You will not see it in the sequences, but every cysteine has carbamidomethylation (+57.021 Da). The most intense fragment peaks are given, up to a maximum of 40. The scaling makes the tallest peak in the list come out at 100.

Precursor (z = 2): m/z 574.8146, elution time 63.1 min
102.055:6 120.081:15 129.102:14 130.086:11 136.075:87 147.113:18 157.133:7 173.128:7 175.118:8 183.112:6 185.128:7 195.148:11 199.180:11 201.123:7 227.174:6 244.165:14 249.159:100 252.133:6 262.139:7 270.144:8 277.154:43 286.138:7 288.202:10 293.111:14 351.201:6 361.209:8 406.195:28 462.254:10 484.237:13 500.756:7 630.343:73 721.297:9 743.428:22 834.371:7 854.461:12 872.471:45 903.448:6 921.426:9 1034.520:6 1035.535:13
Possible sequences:
* LYELPATVDK (99%)
Formula: C53H85N11O17
Theoretical neutral mass: 1147.6125 Da
Precursor error: +1.9 ppm
Matched intensity: 79%
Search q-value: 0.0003
Protein's organism: Marchantia polymorpha
Precursor neutral mass: 1147.615 Da
Peak assignments:
a2 249.159
imm(Y) 136.075
y6 630.343
y8 872.471
b2 277.154
b3 406.195
y7 743.428
y1 147.113
internal YE 293.111
y1-H2O 129.102
internal PATVD 484.237
y9 1035.535
y8-H2O 854.461
y1-NH3 130.086
y4 462.254
y3 361.209
internal PAT 270.144
internal TV-CO 173.128
internal TV 201.123
y2 262.139
internal TV-H2O 183.112
imm(E) 102.055
internal PAT-H2O 252.133

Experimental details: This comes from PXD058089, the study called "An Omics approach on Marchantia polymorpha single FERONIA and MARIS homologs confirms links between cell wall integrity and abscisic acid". Organism(s): Marchantia polymorpha. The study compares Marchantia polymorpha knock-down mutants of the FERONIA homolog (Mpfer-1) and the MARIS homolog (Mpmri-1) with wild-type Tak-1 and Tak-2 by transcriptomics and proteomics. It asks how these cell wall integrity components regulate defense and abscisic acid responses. Experimental condition: run type: fraction series; material: thallus with rhizoids; pooled conditions: Tak-1, Tak-2, Mpfer-1, Mpmri-1; extract: strong cation exchange fractionation; fraction: SCX fraction 5. The digest was prepared with trypsin. Instrument: Q Exactive Plus, HCD.